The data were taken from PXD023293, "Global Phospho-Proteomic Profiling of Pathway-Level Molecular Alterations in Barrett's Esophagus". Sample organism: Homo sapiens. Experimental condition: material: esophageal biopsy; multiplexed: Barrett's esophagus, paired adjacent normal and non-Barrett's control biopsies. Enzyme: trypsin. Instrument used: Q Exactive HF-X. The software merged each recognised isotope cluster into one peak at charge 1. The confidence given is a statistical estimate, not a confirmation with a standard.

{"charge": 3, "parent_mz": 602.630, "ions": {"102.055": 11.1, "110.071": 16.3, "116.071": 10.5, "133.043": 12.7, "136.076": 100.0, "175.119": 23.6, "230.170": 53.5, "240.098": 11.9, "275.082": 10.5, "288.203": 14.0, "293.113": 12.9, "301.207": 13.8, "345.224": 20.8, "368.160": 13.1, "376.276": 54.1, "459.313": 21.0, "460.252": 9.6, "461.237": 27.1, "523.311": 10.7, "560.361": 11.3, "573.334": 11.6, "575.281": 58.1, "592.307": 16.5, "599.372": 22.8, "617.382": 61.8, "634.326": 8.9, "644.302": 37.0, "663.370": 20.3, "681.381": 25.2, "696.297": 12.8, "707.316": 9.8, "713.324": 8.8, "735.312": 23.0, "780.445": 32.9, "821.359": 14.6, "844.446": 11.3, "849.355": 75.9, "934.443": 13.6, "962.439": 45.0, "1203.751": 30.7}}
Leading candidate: [+229.1629]-AC[+57.0215]NC[+57.0215]NLYGTM[+15.9949]K[+229.1629], secure, 99%
Mods: a TMT 6/10/11-plex tag on the N-terminus, carbamidomethylation on C2, carbamidomethylation on C4, oxidation on M10 and a TMT 6/10/11-plex tag on K11
Chemical formula: C69[13C]8H126N18[15N]2O23S3
Monoisotopic mass: 1804.8676 Da
Explained intensity: 71%
Bond coverage: 9 of 10
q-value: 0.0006
Protein: Laminin subunit gamma-1 (LAMC1, P11047)
Residues: 883-893
Species: Homo sapiens
Order taken from the database: G8-T9
Explained peaks: 376.276 (y1), 523.311 (y2), 681.381 (y4), 844.446 (y5), 301.207 (b1), 461.237 (b2), 575.281 (b3), 735.312 (b4), 849.355 (b5), 962.439 (b6), 459.313 (y2-CH4SO), 560.361 (y3-CH4SO), 617.382 (y4-CH4SO), 663.370 (y4-H2O), 780.445 (y5-CH4SO), 707.316 (a4), 821.359 (a5), 934.443 (a6), 275.082 (int(C[+57.0215]N)), 133.043 (imm(C(cam))), 136.076 (imm(Y)), 230.170 (whole tag)